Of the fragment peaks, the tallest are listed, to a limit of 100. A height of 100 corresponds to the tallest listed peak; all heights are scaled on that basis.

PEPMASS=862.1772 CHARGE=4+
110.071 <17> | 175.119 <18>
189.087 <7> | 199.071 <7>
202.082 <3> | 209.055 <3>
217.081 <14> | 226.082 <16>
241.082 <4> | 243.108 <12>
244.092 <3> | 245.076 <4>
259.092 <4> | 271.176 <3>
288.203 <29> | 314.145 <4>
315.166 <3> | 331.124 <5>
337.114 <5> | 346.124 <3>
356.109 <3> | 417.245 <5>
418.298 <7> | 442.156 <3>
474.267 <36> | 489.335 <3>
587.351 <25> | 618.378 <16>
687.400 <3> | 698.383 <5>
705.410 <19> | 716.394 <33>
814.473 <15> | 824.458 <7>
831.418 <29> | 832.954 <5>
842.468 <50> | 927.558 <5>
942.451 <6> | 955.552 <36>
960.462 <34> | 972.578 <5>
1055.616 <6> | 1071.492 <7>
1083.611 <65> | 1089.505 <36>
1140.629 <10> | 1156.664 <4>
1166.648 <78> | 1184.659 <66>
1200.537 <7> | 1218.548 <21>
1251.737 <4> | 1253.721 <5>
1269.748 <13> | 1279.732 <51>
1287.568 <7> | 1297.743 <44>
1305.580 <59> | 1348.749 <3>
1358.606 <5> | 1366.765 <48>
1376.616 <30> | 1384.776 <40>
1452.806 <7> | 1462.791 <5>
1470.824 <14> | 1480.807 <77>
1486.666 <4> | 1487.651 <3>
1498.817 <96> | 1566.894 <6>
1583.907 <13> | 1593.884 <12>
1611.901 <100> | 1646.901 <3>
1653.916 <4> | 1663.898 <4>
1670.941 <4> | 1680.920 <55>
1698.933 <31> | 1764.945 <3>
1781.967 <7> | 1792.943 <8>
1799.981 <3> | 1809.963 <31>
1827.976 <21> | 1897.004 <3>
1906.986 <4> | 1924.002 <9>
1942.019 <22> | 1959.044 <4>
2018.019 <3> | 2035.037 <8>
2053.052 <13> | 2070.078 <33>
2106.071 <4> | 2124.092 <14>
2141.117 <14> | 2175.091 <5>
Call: [TMTpro]-IAESHLQTISNLSENQASEEEDELGELR - high, 99%
Molecular formula: C137[13C]7H234N38[15N]2O57
Share of listed intensity explained: 93%
Backbone bonds with an ion: 27 of 27
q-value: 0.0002
Order not shown by the fragments: none
Peak assignments: imm H = 110.071 | y_1 = 175.119 | ES-CO internal = 189.087 | ES-H2O internal = 199.071 | SN internal = 202.082 | ES internal = 217.081 | EN-H2O internal = 226.082 | EE-H2O internal = 241.082 | NQ internal = 243.108 | EN internal = 244.092 | ED internal = 245.076 | EE internal = 259.092 | y_2-NH3 = 271.176 | y_2 = 288.203 | NQA internal = 314.145 | ISN internal = 315.166 | SEN internal = 331.124 | SEE internal = 346.124 | y_3 = 417.245 | b_1 = 418.298 | y_4 = 474.267 | b_2 = 489.335 | y_5 = 587.351 | b_3 = 618.378 | b_4-H2O = 687.400 | y_6-H2O = 698.383 | b_4 = 705.410 | y_6 = 716.394 | a_5 = 814.473 | b_5-H2O = 824.458 | y_7 = 831.418 | b_5 = 842.468 | a_6 = 927.558 | y_8-H2O = 942.451 | b_6 = 955.552 | y_8 = 960.462 | a_7 = 1055.616 | y_9-H2O = 1071.492 | b_7 = 1083.611 | y_9 = 1089.505 | a_8 = 1156.664 | b_8-H2O = 1166.648 | b_8 = 1184.659 | y_10-H2O = 1200.537 | y_10 = 1218.548 | a_9 = 1269.748 | b_9-H2O = 1279.732 | y_11-H2O = 1287.568 | b_9 = 1297.743 | y_11 = 1305.580 | y_12-H2O = 1358.606 | b_10-H2O = 1366.765 | y_12 = 1376.616 | b_10 = 1384.776 | a_11 = 1470.824 | b_11-H2O = 1480.807 | y_13-H2O = 1486.666 | y_13-NH3 = 1487.651 | b_11 = 1498.817 | a_12 = 1583.907 | b_12-H2O = 1593.884 | b_12 = 1611.901 | a_13 = 1670.941 | b_13-H2O = 1680.920 | b_13 = 1698.933 | a_14 = 1799.981 | b_14-H2O = 1809.963 | b_14 = 1827.976 | b_15-H2O = 1924.002 | b_15 = 1942.019 | b_16-NH3 = 2053.052 | b_16 = 2070.078 | b_17-NH3 = 2124.092 | b_17 = 2141.117

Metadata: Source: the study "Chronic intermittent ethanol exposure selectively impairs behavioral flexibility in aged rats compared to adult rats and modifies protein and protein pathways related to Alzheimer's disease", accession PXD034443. Sampled organism(s): Rattus norvegicus. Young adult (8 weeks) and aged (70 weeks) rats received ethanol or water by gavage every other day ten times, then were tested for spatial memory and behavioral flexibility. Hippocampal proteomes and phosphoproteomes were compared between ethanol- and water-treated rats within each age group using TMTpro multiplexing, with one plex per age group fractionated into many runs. Conditions of this sample: material: hippocampus; time: young adult (8 weeks old at start); tmt mix: ethanol gavage and water gavage rats; fraction: 14. The peptides result from digestion with trypsin. Which instrument? Q Exactive HF.